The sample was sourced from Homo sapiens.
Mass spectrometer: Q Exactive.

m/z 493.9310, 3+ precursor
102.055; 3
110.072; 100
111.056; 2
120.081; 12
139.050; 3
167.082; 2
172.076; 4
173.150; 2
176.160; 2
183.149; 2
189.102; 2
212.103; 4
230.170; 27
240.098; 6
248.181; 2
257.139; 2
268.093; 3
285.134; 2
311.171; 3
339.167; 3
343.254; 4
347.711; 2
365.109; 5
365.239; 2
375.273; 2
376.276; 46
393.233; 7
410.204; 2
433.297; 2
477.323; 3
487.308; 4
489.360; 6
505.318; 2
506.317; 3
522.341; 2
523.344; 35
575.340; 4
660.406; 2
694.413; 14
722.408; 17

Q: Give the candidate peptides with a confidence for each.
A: (+229.16)-YLS(+79.97)FHFK(+229.16) 99%

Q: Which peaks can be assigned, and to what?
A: 110.072 Imm-H, 376.276 y1, 523.344 y2, 230.170 intact tag, 722.408 b4-H3PO4, 120.081 Imm-F, 393.233 b1, 575.340 b3-H3PO4, 506.317 b2, 257.139 int. FH-CO, 285.134 int. FH, 365.239 a1, 660.406 y3

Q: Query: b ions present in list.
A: b1 and b2.

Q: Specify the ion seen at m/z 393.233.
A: Ion: b1. m/z: 393.233. Corresponds to the first residue (Y), charge 1+.